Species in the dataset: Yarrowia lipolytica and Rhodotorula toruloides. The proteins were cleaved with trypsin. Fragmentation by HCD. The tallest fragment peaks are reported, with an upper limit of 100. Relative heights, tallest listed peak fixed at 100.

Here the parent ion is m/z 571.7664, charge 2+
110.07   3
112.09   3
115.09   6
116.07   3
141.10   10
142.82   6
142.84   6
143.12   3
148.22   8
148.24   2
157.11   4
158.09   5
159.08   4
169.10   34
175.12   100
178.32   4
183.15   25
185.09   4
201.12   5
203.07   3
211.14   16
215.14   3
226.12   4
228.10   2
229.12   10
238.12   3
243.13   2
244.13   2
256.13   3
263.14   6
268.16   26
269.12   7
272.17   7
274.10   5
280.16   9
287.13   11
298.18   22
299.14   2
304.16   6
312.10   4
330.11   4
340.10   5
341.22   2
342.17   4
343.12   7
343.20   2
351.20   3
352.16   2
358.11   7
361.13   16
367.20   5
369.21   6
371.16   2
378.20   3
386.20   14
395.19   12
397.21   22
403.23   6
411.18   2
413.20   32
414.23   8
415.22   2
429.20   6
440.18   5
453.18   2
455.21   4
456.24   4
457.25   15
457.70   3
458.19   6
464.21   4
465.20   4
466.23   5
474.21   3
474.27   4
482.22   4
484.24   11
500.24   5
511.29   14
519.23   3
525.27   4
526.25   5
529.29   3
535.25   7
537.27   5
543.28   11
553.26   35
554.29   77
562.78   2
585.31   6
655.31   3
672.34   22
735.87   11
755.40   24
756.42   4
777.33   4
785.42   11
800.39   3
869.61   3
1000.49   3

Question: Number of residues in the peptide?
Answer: 9 residues in total.

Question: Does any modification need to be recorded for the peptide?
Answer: Yes, report N-ethylmaleimide on C2.

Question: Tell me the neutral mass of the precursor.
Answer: Subtract 1.00728 from the m/z and multiply the result by 2: 1141.518 Da.

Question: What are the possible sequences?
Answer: EC[+125.0477]ISQGQPR [99%]

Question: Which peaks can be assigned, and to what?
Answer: imm. R-NH3 112.09 | y1-H2O 157.11 | y1-NH3 158.09 | y1 175.12 | y2 272.17 | a2 330.11 | b2-H2O 340.10 | b2 358.11 | ISQG internal 386.20 | b3-H2O 453.18 | y4 457.25 | y5 585.31 | y6-NH3 655.31 | y6 672.34 | y7 785.42

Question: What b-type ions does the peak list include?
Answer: b2.

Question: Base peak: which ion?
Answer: m/z 175.12 is labelled y1, which refers to the last residue (R), charge 1+.